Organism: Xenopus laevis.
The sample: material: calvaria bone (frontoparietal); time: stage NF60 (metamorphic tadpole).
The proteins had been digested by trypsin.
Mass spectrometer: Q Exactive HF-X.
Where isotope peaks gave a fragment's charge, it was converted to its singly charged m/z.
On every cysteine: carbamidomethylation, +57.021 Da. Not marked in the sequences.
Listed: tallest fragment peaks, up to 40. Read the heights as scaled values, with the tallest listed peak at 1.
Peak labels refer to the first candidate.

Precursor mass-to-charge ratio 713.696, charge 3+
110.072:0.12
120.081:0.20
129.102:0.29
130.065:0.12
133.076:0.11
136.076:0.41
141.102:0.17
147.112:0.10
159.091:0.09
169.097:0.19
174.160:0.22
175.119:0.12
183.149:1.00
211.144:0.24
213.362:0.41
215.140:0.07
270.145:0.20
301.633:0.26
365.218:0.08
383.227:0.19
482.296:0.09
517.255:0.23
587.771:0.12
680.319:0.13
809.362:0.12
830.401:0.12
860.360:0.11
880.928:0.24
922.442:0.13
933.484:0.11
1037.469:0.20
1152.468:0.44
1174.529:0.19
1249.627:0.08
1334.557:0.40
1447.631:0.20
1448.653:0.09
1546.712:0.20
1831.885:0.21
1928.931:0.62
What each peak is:
y1 +R 175.12
y4 +PNM 517.26
y5 +Y 680.32
y6 +E 809.36
y7 +I 922.44
y8 +D 1037.47
y9 +H 1174.53
y9²⁺ 587.77
y10 +C 1334.56
y11 +L 1447.63
y12 +V 1546.71
y13²⁺ +L 830.40
y14²⁺ +T 880.93
y15 +A 1831.89
y16 +P 1928.93
b2 +PI 211.14
a2 183.15
internal PA-CO 141.10
internal PA 169.10
internal TL 215.14
internal PAT 270.15
internal IPAT 383.23
internal PATLV 482.30
imm. H 110.07
imm. Y 136.08
Shortlist:
1) PIPATLVLCHDIEYPNMR, probability 98%
Mods: only the fixed ones; Chemical formula: C95H151N25O27S2; Residues the ladder does not order: P1-I2, P15-M17